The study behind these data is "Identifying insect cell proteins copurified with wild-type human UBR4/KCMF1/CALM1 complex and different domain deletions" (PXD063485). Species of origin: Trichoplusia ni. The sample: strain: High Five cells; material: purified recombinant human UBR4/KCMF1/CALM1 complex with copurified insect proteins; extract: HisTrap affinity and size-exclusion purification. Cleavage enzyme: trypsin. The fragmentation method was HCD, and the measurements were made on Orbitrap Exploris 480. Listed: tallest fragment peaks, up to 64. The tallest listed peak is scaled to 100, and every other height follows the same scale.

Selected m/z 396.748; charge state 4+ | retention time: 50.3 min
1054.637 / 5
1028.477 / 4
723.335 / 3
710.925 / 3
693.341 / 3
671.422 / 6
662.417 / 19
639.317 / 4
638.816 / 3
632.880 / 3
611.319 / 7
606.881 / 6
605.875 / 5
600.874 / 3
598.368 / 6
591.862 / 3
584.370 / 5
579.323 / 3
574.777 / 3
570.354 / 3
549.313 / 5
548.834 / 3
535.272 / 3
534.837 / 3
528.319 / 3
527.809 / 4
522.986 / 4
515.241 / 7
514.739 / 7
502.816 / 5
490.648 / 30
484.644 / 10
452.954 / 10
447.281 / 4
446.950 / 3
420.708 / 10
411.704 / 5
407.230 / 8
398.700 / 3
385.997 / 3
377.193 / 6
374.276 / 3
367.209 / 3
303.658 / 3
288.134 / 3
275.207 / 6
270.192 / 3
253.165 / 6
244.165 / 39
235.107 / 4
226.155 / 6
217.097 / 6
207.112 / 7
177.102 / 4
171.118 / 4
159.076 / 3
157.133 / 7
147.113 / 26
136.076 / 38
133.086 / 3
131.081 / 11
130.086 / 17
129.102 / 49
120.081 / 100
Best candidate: (carb)-AIRPVYRPTIVKK - high, 85%; else other - very low, 15%
Molecular formula: C73H126N22O17
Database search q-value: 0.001
Source protein: 60S ribosomal protein L32 (LOC113505587, A0A7E5WVI9)
Organism: Trichoplusia ni
Observed mass: 1582.963 Da
Order not shown by the fragments: P4-V5, Y6-T9
Assigned peaks:
mz,ion
147.11,y1
275.21,y2
374.28,y3
502.82,y8++
600.87,y10++
452.95,y11+++
490.65,y12+++
549.31,b9++
129.10,y1-H2O
130.09,y1-NH3
367.21,b3-NH3
710.93,b12-NH3++
136.08,imm Y